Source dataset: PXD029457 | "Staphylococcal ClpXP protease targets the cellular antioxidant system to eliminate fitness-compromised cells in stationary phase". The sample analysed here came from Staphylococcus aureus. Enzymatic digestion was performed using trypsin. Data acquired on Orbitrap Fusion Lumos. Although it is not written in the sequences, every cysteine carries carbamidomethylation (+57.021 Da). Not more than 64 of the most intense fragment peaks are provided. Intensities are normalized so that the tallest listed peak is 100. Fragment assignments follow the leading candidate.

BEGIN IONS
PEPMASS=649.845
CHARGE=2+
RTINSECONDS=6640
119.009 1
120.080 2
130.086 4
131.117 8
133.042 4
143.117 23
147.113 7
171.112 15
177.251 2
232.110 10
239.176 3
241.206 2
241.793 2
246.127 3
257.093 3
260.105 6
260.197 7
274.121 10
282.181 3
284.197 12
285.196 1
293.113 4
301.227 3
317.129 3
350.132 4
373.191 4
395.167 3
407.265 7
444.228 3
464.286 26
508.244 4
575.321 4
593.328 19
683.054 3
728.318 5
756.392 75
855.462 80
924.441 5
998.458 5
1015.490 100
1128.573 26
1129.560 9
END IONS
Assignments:
y1 147.113
y2 260.197
y3 407.265
y4 464.286
y5 593.328
y6 756.392
y7 855.462
y8 1015.490
y8++ 508.244
y9 1128.573
b2 171.112
b3 284.197
b4 444.228
y1-NH3 130.086
y5-H2O 575.321
y8-NH3 998.458
a2 143.117
int CV-CO 232.110
int LC-CO 246.127
int CV 260.105
int LC 274.121
int YE 293.113
int YEG 350.132
int LCV 373.191
imm(F) 120.080
imm(C(cam)) 133.042
Candidate: GLLCVYEGFLK - firm
Mods: only the fixed ones
Calculated monoisotopic mass: 1297.6740 Da
Matched intensity: 89%
Protein: Uncharacterized protein SAV1226 (SAV1226, Q99UP2)
Protein positions: 190-200
Organism: Staphylococcus aureus
Order not fixed by the main ion series: G1-L2